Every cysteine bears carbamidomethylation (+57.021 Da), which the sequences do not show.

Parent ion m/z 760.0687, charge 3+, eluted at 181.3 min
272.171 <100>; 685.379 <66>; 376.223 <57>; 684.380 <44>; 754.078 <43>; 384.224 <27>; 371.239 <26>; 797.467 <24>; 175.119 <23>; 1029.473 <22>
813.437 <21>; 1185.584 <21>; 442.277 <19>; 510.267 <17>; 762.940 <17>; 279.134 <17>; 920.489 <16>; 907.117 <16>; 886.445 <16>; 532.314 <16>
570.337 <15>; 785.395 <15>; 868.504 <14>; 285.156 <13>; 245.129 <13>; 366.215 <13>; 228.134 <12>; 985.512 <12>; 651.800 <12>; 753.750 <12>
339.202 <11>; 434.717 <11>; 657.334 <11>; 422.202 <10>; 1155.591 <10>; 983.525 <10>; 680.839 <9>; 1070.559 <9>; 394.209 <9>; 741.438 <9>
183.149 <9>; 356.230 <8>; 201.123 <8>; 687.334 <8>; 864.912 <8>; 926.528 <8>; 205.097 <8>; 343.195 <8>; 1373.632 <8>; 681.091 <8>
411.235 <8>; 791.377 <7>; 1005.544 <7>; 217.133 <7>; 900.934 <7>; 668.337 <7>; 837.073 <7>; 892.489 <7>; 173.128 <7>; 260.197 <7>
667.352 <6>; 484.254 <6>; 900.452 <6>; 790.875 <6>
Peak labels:
m/z 175.119: y1
m/z 285.156: int. NGL
m/z 339.202: int. IQP
m/z 343.195: y5²⁺
m/z 422.202: b5-NH3
m/z 668.337: b13-NH3²⁺
m/z 685.379: y5
m/z 813.437: y6
m/z 920.489: y15²⁺
m/z 926.528: y7
m/z 1005.544: y17²⁺
m/z 1155.591: y9
Peptide: GPNGLSLDKLQNDIQPWQVR
How sure: 0.90
Modifications: none
Molecular formula: C100H160N30O31
Mass error: -1.0 ppm
Bond coverage: 7 of 19
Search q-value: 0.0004
Measured neutral mass: 2277.184 Da

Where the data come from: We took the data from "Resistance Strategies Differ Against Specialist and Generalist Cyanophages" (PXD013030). Recorded for this sample: organism: Synechococcus; treatment: cyanophage infection. Digestion protease: trypsin. MS2 spectra: HCD, acquired on Q Exactive.